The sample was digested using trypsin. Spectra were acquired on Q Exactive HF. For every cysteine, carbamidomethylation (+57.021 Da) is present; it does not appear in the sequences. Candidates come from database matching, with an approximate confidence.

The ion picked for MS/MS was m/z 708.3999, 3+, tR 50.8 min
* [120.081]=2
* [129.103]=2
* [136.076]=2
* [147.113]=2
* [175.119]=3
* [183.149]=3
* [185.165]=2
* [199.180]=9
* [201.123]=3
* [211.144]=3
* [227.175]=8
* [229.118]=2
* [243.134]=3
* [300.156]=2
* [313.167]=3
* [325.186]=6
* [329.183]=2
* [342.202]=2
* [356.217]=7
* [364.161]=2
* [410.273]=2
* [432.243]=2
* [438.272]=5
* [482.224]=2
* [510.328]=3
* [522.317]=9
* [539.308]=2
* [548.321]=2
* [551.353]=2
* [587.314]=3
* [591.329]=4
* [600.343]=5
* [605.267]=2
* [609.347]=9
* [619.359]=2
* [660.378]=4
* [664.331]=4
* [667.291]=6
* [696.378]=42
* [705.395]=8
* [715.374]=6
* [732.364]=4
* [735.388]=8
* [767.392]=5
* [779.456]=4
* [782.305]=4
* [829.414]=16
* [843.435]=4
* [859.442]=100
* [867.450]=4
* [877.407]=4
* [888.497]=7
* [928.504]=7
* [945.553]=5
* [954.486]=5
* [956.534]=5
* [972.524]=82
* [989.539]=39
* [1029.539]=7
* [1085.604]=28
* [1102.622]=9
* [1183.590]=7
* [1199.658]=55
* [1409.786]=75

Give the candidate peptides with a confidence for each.
LLEVASTPLNLLYSSPHLR, confident

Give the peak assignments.
y1 at 175.119, y4 at 522.317, y5 at 609.347, y6 at 696.378, y7 at 859.442, y8 at 972.524, y9 at 1085.604, y10 at 1199.658, y12 at 1409.786, y12²⁺ at 705.395, b2 at 227.175, b3 at 356.217, y5-H2O at 591.329, a2 at 199.180, PL-CO internal at 183.149, EV-CO internal at 201.123, PL internal at 211.144, EV internal at 229.118, LE internal at 243.134, EVA internal at 300.156, PLN internal at 325.186, LEV internal at 342.202, PLNL internal at 438.272, PLNLL internal at 551.353, Imm-Y at 136.076

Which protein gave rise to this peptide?
Stalled ribosome sensor GCN1-like N-terminal domain-containing protein (PPAR00522_LOCUS9794, A0A7S0YD09, Polytomella parva), residues 124 to 142.

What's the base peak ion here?
mz=859.442; ion=y7; description=the last 7 residues (YSSPHLR), charge 1+